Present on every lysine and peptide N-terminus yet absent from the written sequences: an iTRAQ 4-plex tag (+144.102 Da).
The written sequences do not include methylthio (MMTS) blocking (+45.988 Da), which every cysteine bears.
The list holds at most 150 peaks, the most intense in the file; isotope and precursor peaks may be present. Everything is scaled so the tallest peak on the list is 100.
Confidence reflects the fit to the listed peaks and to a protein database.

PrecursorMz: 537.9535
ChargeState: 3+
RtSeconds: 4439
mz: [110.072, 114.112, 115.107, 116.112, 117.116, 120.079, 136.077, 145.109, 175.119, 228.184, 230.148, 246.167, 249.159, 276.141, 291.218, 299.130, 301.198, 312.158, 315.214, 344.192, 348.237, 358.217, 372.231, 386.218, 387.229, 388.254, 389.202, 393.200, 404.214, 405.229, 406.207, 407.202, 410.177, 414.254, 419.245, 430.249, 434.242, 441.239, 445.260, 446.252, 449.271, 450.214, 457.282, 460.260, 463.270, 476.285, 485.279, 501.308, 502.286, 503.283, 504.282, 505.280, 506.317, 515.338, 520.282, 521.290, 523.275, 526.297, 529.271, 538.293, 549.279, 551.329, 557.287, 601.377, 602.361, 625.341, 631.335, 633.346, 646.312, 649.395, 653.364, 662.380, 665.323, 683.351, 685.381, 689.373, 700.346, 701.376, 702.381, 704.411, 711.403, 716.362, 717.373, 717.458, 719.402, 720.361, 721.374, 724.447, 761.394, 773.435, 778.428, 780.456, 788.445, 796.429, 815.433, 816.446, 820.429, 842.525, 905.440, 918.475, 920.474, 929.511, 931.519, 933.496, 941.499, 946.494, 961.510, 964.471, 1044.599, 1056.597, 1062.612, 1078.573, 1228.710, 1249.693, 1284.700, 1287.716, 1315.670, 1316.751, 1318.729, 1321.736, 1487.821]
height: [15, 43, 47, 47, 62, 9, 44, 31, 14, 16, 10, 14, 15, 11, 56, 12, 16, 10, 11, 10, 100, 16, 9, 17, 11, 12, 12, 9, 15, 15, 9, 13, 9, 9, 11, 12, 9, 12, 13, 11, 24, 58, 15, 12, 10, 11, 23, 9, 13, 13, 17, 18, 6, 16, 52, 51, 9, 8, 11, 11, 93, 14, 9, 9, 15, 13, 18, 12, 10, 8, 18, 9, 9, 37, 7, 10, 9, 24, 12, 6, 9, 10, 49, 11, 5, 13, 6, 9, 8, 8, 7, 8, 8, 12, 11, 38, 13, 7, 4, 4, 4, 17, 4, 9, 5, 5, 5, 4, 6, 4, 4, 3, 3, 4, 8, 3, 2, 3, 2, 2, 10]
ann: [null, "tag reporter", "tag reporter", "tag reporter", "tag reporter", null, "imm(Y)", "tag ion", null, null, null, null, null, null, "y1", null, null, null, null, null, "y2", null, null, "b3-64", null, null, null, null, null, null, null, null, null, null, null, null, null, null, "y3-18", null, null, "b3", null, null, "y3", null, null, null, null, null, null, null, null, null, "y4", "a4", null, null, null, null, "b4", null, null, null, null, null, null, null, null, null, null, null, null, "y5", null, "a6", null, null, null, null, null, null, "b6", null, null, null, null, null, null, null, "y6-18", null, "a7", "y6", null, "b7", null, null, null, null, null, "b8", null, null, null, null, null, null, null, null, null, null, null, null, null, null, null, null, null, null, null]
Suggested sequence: TGM[+15.9949]VPAVLYGDGK
Confidence: secure
Close rivals: none in contention
Molecular formula: C66[13C]6H118N16[15N]2O21S; Calculated mass: 1610.8582 Da; Mass error: -12.1 ppm; Share of listed intensity explained: 48%; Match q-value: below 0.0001; Source protein: Large ribosomal subunit protein bL25 (rplY, A0A2W1K076); Protein positions: 25-37

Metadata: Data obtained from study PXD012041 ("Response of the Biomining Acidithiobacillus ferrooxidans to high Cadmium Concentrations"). The sample is from Acidithiobacillus ferrooxidans ATCC 53993. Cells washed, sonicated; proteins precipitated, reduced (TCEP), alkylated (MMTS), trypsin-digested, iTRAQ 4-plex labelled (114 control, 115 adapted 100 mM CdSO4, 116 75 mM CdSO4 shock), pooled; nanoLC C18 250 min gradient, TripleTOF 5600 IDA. Recorded for this sample: strain: ATCC 53993; material: cells; itraq mix: control (114), adapted to 100 mM CdSO4 (115), 60 min shock in 75 mM CdSO4 (116). The digestion used trypsin. Note that the instrument was TripleTOF 5600.